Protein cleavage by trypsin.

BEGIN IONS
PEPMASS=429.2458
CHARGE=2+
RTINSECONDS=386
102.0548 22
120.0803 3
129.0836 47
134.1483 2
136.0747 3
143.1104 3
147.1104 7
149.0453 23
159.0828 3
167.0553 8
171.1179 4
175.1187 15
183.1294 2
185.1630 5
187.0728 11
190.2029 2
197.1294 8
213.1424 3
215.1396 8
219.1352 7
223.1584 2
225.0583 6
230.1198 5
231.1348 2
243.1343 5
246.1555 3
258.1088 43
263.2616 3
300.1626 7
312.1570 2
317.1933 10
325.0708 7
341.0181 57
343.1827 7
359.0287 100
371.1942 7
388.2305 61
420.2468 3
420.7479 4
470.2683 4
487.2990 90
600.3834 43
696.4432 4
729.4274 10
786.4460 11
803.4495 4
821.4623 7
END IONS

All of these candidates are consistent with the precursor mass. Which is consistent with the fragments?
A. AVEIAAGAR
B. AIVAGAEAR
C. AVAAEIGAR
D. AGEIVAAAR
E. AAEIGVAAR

Option D.

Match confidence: 99%
Peak annotations:
  175.1187 y(1)
  246.1555 y(2)
  317.1933 y(3)
  388.2305 y(4)
  487.2990 y(5)
  600.3834 y(6)
  729.4274 y(7)
  786.4460 y(8)
  258.1088 b(3)
  371.1942 b(4)
  300.1626 y(3)-NH3
  187.0728 int(GE)
  215.1396 int(EI-CO)
  243.1343 int(EI)
  102.0548 imm(E)